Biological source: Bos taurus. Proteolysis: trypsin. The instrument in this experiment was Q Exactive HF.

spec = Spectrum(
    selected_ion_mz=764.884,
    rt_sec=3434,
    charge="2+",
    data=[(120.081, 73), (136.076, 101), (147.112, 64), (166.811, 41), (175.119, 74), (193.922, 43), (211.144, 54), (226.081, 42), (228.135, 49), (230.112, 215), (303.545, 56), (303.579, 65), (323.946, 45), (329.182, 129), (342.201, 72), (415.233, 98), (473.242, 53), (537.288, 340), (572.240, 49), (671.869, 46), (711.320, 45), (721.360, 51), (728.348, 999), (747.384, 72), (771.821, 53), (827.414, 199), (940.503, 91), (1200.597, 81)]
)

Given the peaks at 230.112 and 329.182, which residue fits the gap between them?
Gap: 99.070 | Match: valine (V) | Residue mass: 99.068

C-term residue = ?
Arginine, written R.

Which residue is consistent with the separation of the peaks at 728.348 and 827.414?
The match is valine (V): gap 99.066, residue mass 99.068.

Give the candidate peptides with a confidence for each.
- TQVMELVPPANC[Propionamide]R | 99%

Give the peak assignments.
y1: 175.119
int. QV: 228.135
b2: 230.112
b3: 329.182
int. ELV: 342.201
int. VMEL: 473.242
b5-NH3: 572.240
y6-NH3: 711.320
y6: 728.348
y7: 827.414
y8: 940.503
y10: 1200.597

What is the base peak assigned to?
The ion y6 gives the peak at m/z 728.348; it corresponds to the last 6 residues (PPANCR), charge 1+.

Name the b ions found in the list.
b2 and b3.

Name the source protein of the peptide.
Guanidinoacetate N-methyltransferase (GAMT, Q2TBQ3), residues 209 to 221.